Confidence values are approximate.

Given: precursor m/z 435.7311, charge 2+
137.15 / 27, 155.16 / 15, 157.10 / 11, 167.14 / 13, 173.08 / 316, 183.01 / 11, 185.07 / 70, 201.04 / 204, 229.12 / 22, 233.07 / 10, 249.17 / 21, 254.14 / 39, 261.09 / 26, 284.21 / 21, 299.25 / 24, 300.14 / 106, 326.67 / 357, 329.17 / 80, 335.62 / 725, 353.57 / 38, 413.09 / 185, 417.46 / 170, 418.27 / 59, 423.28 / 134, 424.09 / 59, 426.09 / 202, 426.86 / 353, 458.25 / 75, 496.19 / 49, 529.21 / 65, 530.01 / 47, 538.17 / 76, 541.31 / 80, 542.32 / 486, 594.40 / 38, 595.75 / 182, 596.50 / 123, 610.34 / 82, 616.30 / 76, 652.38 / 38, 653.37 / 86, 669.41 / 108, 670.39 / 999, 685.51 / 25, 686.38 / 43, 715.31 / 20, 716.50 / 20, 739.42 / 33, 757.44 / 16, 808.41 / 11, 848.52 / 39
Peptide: LSQELDR[+10.0083], 75%
Measured neutral mass: 869.448 Da
Annotated peaks:
y_5	670.39
y_5^2	335.62
y_4	542.32
y_5-H2O^2	326.67
precursor-H2O^2	426.86
a_2	173.08
b_2	201.04
y_3	413.09
b_6-NH3	669.41
y_2	300.14
y_5-NH3	653.37
b_3	329.17
b_4	458.25
y_1	185.07
b_6	686.38
y_5-H2O	652.38
y_6-H2O	739.42
y_1-H2O	167.14

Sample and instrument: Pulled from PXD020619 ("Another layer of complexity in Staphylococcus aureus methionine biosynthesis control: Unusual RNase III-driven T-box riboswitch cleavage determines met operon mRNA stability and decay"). Species of origin: Staphylococcus aureus subsp. aureus str. Newman. The sample: strain: Newman; material: cells; medium: chemically defined medium without methionine; treatment: methionine addition after methionine deprivation; dose: 10 mM methionine. Proteolytic enzyme: trypsin. Fragment masses are of low resolution, good to about 0.5 m/z.